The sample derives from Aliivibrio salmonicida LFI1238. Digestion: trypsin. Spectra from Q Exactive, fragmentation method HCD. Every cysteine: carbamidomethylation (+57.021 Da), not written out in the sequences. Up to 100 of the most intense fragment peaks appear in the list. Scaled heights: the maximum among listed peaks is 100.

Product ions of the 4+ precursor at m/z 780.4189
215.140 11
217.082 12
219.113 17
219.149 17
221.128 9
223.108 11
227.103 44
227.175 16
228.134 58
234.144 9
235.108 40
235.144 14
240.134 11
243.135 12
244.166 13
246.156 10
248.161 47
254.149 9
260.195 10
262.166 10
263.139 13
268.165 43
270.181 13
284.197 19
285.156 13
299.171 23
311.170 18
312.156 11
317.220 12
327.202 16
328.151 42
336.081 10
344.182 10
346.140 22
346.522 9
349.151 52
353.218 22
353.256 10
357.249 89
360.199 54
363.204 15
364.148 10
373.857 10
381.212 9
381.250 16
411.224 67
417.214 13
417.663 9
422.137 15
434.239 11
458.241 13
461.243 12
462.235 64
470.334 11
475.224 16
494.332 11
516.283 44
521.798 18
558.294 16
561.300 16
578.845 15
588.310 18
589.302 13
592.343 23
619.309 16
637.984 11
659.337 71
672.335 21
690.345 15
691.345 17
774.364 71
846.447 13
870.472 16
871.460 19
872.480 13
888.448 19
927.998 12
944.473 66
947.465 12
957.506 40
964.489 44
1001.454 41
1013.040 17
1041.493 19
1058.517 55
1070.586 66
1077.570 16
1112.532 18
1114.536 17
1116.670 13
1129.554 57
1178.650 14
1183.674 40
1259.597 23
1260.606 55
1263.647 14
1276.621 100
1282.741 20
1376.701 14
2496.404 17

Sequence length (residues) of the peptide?
A total of 28 residues.

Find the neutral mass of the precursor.
With 1.00728 as the proton mass, (m/z − 1.00728) × 4 = 3117.646 Da.

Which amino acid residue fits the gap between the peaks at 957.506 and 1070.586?
Gap 113.080: leucine or isoleucine (L/I), residue mass 113.084.

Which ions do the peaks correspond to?
y2 +TK 248.16, y3 +Y 411.22, y4 +F 558.29, y5 +T 659.34, y6 +D 774.36, y8 +GI 944.47, y9 +N 1058.52, y10 +A 1129.55, y11 +F 1276.62, b3 +AKY 363.20, b5 +PE 589.30, b6 +T 690.35, b9 +PIG 957.51, b10 +L 1070.59, b11 +L 1183.67, b11++ 592.34, b12 +V 1282.74, b16++ 872.48, y9-NH3 1041.49, y10-NH3 1112.53, y11-NH3 1259.60, b6-H2O 672.34, a5 561.30, int(PIG) 268.17, int(IGL) 284.20, int(NGI) 285.16, int(ANL) 299.17, int(NLV) 327.20, int(PET) 328.15, int(DTF-H2O) 346.14, int(YAN) 349.15, int(DTF) 364.15, int(PIGL) 381.25, int(YANL) 462.24, int(PIGLL) 494.33

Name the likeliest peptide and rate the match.
AKYPETPIGLLVYANLVFANGIDTFYTK
Conf.: almost certain, 99%

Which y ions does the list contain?
y2, y3, y4, y5, y6, y8, y9, y10 and y11.

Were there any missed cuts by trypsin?
The number of missed sites is 1: after K2.

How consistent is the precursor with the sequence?
Error in ppm: +1.2 (calculated m/z 780.4179).